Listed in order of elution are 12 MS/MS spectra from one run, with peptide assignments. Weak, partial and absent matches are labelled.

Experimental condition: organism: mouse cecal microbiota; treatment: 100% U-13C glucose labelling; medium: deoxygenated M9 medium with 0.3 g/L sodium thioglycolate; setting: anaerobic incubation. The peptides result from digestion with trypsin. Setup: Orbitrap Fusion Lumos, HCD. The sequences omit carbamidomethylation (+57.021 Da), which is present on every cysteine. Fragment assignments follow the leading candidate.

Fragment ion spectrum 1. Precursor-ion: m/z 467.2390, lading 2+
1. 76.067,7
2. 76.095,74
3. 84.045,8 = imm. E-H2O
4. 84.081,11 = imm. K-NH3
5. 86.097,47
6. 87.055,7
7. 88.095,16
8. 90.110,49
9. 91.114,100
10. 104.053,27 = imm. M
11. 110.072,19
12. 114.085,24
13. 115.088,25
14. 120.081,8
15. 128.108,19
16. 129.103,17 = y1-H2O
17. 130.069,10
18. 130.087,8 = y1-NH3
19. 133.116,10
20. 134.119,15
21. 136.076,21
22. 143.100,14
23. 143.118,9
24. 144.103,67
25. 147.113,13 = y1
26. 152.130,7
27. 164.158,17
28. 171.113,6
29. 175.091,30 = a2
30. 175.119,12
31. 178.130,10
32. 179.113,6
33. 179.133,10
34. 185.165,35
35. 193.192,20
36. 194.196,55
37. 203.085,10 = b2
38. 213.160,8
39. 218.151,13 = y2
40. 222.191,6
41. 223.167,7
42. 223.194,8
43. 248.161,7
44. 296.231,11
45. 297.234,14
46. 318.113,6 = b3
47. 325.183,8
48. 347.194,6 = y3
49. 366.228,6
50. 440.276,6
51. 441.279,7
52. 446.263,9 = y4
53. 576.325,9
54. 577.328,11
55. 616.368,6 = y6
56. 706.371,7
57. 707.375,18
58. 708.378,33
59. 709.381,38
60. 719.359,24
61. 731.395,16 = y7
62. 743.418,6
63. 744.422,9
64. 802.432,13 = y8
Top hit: MADAVVEAK (confidence 90%)
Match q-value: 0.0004
Measured neutral mass: 932.463 Da
Order not fixed by the main ion series: A4-V5

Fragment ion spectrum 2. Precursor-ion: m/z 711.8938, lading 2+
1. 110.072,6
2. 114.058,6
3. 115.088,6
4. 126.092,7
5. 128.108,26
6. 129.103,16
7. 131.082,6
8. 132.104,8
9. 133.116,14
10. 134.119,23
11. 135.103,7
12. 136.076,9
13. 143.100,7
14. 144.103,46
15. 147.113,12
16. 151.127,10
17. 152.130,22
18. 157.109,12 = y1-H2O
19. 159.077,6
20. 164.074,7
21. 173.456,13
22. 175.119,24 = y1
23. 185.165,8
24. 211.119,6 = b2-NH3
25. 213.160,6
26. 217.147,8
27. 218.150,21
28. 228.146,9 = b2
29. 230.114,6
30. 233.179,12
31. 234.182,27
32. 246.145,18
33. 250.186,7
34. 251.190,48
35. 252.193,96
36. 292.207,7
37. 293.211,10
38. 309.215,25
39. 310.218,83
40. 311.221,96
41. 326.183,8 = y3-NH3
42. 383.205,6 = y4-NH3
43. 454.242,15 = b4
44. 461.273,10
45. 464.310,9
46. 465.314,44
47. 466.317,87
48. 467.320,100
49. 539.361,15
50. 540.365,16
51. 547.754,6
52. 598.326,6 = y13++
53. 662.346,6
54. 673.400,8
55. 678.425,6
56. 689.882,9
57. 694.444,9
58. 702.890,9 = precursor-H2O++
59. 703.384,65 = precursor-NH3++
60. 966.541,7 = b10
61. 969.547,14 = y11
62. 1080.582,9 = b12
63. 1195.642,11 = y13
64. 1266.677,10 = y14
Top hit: RAPEGTGIIAGGPAR (confidence 90%)
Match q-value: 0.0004
Measured neutral mass: 1421.773 Da
Order not fixed by the main ion series: P3-E4, G5-A10, P13-A14

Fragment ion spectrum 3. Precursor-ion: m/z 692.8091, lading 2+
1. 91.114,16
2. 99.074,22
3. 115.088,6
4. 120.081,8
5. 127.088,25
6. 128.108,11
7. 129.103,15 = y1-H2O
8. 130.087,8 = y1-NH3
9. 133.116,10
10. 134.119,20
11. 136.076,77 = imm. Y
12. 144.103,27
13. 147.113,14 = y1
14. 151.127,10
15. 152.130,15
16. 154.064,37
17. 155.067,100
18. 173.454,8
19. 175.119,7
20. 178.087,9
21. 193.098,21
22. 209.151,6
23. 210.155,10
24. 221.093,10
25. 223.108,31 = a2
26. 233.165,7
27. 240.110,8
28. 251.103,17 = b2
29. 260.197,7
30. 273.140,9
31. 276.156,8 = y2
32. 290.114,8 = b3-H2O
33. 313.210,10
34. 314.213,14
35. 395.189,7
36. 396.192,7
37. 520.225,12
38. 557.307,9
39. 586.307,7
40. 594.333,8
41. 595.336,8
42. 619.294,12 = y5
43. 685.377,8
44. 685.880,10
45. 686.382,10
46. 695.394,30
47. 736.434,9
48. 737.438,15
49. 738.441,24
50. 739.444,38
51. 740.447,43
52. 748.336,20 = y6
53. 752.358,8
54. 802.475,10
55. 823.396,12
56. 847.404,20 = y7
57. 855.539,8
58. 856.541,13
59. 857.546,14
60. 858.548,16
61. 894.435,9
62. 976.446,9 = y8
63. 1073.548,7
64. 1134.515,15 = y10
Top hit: YSGTEVELDDEK (confidence 99%)
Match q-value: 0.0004
Measured neutral mass: 1383.604 Da
Order not fixed by the main ion series: Y1-S2, G3-T4, L8-D10

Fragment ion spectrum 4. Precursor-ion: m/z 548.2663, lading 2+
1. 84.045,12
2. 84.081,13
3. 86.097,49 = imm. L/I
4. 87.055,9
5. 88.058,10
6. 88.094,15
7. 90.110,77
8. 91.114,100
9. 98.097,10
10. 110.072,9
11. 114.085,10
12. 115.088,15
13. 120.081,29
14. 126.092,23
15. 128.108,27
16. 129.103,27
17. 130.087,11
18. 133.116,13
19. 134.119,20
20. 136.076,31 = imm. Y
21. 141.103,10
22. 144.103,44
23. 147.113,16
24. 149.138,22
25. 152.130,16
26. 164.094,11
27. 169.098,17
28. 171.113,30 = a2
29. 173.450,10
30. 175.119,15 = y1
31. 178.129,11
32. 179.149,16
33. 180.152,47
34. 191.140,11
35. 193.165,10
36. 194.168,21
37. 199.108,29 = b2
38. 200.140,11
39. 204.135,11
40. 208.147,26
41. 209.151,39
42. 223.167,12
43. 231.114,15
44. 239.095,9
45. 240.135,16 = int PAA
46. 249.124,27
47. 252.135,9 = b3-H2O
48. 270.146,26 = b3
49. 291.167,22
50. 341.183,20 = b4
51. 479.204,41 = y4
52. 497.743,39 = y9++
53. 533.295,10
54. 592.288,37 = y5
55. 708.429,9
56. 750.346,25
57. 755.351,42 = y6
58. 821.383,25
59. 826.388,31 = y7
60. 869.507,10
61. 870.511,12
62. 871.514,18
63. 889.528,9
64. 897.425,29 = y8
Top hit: TPAAYLGSCR (confidence 99%)
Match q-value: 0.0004
Measured neutral mass: 1094.518 Da
Order not fixed by the main ion series: G7-C9

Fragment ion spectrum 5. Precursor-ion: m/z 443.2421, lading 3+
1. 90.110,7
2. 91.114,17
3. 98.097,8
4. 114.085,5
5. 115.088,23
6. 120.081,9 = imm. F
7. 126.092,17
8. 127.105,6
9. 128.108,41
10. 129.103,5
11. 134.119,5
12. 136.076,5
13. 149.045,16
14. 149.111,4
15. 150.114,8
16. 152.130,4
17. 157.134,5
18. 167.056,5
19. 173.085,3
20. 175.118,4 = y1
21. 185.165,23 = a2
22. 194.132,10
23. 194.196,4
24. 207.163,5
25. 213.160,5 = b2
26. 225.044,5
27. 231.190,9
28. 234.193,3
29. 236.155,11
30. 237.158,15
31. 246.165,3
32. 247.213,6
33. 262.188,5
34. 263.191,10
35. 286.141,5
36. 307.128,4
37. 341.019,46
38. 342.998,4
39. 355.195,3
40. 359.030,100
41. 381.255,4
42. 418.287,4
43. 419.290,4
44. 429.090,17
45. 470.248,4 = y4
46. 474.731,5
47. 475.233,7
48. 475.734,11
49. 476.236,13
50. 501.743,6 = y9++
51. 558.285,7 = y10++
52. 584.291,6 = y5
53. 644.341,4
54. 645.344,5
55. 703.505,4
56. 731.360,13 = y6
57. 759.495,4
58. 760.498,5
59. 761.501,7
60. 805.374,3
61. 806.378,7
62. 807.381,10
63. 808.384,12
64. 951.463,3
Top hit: VILDGVFNHTGR (confidence 90%)
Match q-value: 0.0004
Measured neutral mass: 1326.704 Da
Order not fixed by the main ion series: V1-I2, D4-V6, H9-G11

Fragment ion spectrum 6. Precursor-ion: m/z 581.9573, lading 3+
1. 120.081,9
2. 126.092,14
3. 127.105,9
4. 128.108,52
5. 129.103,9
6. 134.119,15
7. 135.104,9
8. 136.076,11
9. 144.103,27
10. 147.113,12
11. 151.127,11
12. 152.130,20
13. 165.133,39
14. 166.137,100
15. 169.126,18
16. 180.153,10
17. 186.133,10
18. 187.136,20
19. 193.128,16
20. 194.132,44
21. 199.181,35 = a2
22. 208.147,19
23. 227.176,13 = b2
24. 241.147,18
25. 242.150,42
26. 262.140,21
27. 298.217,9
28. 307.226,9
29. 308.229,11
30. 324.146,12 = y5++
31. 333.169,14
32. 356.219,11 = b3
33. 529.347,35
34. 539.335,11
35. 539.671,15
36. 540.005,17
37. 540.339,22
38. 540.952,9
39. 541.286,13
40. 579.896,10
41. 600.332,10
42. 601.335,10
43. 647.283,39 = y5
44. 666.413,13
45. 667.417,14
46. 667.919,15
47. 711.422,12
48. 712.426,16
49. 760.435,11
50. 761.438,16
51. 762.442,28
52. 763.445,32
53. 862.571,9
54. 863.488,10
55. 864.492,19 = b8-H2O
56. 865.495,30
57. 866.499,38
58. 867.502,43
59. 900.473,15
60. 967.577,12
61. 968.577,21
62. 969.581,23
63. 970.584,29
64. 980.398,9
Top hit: LIEVIQGENTPDEMR (confidence 60%)
Measured neutral mass: 1742.850 Da

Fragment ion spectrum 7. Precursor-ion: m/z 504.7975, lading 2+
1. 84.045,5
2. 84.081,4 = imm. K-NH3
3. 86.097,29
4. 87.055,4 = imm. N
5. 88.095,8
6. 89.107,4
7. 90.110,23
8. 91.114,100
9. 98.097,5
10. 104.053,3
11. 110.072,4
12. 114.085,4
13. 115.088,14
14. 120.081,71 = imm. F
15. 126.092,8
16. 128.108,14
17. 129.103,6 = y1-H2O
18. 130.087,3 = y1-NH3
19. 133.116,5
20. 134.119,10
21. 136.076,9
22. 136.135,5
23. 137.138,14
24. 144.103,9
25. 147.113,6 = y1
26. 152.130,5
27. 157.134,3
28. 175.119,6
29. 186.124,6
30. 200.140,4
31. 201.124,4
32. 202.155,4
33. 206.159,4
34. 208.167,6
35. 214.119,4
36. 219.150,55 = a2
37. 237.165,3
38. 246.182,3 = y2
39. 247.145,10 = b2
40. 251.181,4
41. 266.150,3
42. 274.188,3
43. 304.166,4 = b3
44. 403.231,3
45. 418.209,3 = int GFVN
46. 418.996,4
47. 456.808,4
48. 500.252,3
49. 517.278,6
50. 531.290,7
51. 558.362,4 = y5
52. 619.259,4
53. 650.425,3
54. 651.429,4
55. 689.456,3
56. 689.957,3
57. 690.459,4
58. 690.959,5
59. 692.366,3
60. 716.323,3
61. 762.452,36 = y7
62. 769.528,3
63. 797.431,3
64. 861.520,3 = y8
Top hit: FVGFVNVVK (confidence 99%)
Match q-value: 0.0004
Measured neutral mass: 1007.580 Da
Order not fixed by the main ion series: V5-V7

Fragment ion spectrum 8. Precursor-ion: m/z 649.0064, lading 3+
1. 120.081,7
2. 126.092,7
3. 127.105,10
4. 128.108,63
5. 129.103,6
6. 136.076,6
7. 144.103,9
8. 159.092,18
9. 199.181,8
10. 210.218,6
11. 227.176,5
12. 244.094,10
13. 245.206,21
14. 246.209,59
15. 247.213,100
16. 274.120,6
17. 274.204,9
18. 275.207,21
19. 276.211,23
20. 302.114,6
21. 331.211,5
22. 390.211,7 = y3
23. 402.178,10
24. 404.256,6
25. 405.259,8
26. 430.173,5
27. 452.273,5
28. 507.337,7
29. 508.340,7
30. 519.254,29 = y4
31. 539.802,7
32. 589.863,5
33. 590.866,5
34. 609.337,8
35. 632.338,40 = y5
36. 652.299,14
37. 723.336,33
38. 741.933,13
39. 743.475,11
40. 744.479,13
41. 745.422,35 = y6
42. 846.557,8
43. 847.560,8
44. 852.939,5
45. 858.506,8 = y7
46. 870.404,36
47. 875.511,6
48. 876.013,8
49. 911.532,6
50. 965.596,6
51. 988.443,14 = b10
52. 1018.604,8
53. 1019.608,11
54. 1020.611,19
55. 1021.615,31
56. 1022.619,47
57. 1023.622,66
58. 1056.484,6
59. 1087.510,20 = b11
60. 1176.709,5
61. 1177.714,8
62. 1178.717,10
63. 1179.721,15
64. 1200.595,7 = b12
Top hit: AAVEAMKDGDVILLENTR (confidence 90%)
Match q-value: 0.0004
Measured neutral mass: 1943.997 Da
Order not fixed by the main ion series: A1-D10, N16-R18

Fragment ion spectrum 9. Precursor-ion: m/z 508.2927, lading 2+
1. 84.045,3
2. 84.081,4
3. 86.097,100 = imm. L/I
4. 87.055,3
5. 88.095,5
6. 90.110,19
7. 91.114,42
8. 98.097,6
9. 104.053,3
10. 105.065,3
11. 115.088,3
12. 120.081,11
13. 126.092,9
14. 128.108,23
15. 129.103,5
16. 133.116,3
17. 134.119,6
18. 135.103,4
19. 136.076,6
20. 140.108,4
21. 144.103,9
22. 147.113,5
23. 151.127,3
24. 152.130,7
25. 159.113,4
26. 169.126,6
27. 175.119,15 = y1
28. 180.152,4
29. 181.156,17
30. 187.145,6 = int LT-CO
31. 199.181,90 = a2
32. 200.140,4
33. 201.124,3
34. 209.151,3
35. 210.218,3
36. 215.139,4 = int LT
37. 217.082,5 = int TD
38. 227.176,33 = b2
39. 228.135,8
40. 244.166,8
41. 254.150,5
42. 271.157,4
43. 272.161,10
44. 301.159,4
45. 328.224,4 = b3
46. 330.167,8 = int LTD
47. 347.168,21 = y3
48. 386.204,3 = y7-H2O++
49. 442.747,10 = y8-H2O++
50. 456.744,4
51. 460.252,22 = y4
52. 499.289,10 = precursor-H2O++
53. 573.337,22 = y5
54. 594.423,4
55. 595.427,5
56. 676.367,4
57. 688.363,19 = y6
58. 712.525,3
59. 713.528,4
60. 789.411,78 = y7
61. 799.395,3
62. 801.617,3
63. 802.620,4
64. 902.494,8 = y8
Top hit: LLTDLIGDR (confidence 50%) or ILTDLIGDR (confidence 50%)
These differ only by I and L, which have the same mass.
Measured neutral mass: 1014.571 Da

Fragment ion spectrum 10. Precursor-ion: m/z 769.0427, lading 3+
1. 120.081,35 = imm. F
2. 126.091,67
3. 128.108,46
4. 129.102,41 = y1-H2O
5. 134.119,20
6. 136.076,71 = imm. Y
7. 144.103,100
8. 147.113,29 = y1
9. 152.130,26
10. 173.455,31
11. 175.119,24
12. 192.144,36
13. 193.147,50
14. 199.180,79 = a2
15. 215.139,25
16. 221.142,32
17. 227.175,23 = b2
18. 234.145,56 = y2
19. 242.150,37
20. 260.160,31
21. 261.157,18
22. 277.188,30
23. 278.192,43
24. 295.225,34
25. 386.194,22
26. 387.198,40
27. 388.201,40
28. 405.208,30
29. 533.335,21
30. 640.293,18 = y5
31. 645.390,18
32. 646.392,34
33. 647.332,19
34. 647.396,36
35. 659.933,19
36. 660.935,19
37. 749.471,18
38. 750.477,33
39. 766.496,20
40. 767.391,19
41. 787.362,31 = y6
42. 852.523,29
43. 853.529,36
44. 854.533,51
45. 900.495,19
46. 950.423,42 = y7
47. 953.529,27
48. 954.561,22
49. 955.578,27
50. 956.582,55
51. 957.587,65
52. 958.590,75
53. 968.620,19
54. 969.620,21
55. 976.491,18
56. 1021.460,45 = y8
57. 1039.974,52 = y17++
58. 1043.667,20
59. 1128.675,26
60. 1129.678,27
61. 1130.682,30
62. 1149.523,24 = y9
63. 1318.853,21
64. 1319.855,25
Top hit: IIGDHTDKYIQAYFQYDSK (confidence 90%)
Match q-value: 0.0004
Measured neutral mass: 2304.106 Da
Order not fixed by the main ion series: G3-I10, Q15-D17

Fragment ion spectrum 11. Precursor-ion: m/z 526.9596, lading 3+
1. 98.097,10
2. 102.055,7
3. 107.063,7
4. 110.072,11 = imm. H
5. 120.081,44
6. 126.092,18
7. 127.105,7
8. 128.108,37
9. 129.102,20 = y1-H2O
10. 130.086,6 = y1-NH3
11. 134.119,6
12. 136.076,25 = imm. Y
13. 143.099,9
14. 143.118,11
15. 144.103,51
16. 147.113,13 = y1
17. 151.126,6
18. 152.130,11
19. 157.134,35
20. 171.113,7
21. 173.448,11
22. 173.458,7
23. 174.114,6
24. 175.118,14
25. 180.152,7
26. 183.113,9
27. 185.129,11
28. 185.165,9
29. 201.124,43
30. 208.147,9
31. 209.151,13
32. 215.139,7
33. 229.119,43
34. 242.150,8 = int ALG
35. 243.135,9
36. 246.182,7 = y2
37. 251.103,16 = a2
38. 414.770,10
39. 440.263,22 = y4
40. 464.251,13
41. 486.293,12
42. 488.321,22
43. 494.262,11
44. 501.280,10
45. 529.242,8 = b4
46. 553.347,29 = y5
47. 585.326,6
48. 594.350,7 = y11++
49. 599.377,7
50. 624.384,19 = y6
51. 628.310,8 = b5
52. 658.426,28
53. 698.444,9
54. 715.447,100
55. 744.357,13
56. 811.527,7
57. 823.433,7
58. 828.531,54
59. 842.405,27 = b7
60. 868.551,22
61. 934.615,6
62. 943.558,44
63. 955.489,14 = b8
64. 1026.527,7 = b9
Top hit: DYIHVVDLALGHVK (confidence 98%)
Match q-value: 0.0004
Measured neutral mass: 1577.857 Da
Order not fixed by the main ion series: D1-I3, V6-D7, G11-H12

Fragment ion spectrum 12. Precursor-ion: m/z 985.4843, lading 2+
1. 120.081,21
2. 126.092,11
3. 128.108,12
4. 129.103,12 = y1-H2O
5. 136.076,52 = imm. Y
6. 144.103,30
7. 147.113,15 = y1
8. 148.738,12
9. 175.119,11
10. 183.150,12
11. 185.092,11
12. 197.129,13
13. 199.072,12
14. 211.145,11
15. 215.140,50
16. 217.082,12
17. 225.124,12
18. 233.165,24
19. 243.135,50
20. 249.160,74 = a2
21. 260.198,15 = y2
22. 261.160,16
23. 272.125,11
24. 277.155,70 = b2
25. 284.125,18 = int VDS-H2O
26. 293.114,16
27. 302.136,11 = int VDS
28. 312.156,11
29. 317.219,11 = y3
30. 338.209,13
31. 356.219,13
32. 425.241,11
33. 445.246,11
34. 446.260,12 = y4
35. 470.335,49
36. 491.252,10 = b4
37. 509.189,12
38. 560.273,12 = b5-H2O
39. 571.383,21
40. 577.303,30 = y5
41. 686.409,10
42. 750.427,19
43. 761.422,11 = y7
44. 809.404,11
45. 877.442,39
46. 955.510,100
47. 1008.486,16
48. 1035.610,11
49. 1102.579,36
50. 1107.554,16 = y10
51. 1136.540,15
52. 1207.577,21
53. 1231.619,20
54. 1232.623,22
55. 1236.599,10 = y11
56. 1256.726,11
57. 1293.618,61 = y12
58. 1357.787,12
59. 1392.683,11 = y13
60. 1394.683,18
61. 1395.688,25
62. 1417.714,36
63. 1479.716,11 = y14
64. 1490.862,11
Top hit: YLVDSVGETNMAIMEGIK (confidence 99%)
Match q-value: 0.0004
Measured neutral mass: 1968.954 Da
Order not fixed by the main ion series: Y1-L2, V3-D4, T9-M11, A12-I13